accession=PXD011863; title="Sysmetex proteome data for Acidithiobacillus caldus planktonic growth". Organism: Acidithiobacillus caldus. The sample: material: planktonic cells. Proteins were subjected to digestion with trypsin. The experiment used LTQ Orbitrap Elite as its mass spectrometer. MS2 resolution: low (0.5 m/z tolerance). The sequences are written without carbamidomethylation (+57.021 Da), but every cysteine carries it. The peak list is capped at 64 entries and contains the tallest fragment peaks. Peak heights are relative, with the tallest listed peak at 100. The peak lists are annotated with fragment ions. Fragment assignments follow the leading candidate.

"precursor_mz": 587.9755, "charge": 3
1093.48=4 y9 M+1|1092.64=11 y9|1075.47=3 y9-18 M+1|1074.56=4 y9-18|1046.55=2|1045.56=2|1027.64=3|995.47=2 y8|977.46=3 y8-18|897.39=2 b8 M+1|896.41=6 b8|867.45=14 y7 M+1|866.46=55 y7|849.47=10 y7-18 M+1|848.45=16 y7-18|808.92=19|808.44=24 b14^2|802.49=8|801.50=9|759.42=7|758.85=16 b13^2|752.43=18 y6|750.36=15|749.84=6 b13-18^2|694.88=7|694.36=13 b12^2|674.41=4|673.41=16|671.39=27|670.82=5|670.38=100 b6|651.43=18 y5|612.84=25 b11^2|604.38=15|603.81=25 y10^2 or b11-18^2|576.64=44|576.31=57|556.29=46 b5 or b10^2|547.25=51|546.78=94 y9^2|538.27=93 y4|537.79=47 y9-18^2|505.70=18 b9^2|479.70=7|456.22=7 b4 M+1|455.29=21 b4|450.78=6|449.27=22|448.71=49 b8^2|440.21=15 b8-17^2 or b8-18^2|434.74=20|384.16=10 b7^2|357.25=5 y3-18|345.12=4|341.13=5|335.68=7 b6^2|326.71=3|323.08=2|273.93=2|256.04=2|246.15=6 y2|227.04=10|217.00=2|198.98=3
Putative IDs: {"RQAVTNPENTIYEVK": "confident, 99%"}
Chemical formula: C76H124N22O26; Matched intensity: 68%; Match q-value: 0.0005; Protein: Chaperone protein DnaK (dnaK, A0A1E7YMD0); Organism: Acidithiobacillus caldus; Neutral mass: 1760.905 Da; Stretches of unproven order: R1-V4, T5-N6